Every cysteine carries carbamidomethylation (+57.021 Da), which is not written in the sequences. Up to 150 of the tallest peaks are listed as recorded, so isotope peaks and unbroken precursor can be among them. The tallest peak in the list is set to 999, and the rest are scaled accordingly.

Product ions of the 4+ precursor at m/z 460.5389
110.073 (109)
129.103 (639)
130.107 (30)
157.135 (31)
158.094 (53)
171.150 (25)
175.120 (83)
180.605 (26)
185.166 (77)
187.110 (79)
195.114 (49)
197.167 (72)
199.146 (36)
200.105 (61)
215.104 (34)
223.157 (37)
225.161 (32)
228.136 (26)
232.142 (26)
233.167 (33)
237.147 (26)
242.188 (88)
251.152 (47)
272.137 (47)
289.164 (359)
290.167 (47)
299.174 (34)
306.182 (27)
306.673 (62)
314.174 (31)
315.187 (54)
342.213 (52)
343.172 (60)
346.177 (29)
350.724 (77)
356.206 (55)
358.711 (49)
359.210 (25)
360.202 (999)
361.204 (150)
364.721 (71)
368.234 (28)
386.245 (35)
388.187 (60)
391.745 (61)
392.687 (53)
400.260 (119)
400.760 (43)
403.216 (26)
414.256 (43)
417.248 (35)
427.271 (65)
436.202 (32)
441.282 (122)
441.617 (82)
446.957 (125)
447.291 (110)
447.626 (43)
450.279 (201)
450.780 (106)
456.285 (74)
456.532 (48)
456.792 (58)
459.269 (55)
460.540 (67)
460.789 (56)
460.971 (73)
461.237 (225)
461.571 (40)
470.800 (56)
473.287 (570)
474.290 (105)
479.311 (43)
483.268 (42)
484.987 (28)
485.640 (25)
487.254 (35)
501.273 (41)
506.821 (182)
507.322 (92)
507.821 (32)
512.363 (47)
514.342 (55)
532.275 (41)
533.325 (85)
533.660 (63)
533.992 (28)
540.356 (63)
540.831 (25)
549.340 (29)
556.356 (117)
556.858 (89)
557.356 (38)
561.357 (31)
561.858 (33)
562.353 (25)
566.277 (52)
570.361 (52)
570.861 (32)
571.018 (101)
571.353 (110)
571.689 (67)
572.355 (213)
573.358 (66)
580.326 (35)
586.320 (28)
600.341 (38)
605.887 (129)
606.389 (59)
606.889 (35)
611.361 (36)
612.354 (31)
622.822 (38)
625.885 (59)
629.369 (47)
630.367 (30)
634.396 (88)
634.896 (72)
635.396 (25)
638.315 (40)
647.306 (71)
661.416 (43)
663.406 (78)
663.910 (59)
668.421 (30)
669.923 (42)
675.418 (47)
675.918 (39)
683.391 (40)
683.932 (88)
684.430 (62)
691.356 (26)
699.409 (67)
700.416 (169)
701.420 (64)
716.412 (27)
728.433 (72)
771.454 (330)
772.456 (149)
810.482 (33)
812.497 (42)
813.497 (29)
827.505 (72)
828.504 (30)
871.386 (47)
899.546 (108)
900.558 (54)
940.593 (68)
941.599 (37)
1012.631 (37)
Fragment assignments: 158.094 = y1-NH3+ | 171.150 = VV-CO internal | 175.120 = y1+ | 180.605 = y4++ | 187.110 = DV-CO internal | 199.146 = VV internal | 200.105 = AQ internal | 215.104 = DV internal | 225.161 = b2-NH3+ | 228.136 = QV internal | 232.142 = y2+ | 237.147 = y5++ | 242.188 = b2+ | 272.137 = y3-NH3+ | 289.164 = y3+ | 290.167 = y3+ iso1 | 299.174 = AQV internal | 306.182 = b6-H2O++ | 306.673 = b6-NH3++ | 314.174 = DVV internal | 315.187 = b6++ | 343.172 = y4-NH3+ | 356.206 = b7-NH3++ | 360.202 = y4+ | 361.204 = y4+ iso1 | 364.721 = b7++ | 368.234 = b4-H2O+ | 386.245 = b4+ | 388.187 = GSKD internal | 414.256 = b8++ | 427.271 = KAQV internal | 441.282 = IKAQ internal | 450.279 = y9++ | 450.780 = y9++ iso1 | 456.285 = b13+++ | 460.540 = p++++ | 460.789 = p++++ iso1 | 470.800 = b9++ | 473.287 = y5+ | 474.290 = y5+ iso1 | 506.821 = y10++ | 507.322 = y10++ iso1 | 507.821 = y10++ iso2 | 514.342 = b5+ | 533.325 = y16+++ | 533.660 = y16+++ iso1 | 533.992 = y16+++ iso2 | 556.356 = y11++ | 556.858 = y11++ iso1 | 557.356 = y11++ iso2 | 561.357 = b11-H2O++ | 561.858 = b11-NH3++ | 570.361 = b11++ | 570.861 = b11++ iso1 | 571.018 = y17+++ | 571.353 = y17+++ iso1 | 571.689 = y17+++ iso2 | 572.355 = y6+ | 573.358 = y6+ iso1 | 605.887 = y12++ | 606.389 = y12++ iso1 | 606.889 = y12++ iso2 | 611.361 = b6-H2O+ | 625.885 = b12-NH3++ | 629.369 = b6+ | 630.367 = b6+ iso1 | 634.396 = b12++ | 634.896 = b12++ iso1 | 635.396 = b12++ iso2 | 663.406 = y13++ | 663.910 = y13++ iso1 | 675.418 = b13-NH3++ | 675.918 = b13-NH3++ iso1 | 683.391 = y7-NH3+ | 683.932 = b13++ | 684.430 = b13++ iso1 | 700.416 = y7+ | 701.420 = y7+ iso1 | 728.433 = b7+ | 771.454 = y8+ | 772.456 = y8+ iso1 | 810.482 = b8-NH3+ | 827.505 = b8+ | 828.504 = b8+ iso1 | 899.546 = y9+ | 940.593 = b9+ | 941.599 = b9+ iso1 | 1012.631 = y10+
Best candidate: KLGSKDVVIKAQVLAGGR
Certainty: confident
Modified residues: none | Elemental formula: C81H147N25O23 | Intensity explained: 68% | From protein: Succinate--CoA ligase [ADP-forming] subunit beta, mitochondrial (SUCLA2, Q9P2R7) | Position in protein: 89-106 | Taxon: Homo sapiens | Observed mass: 1838.126 Da

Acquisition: Derived from Homo sapiens. Cleavage enzyme: trypsin. The data were collected using HCD fragmentation.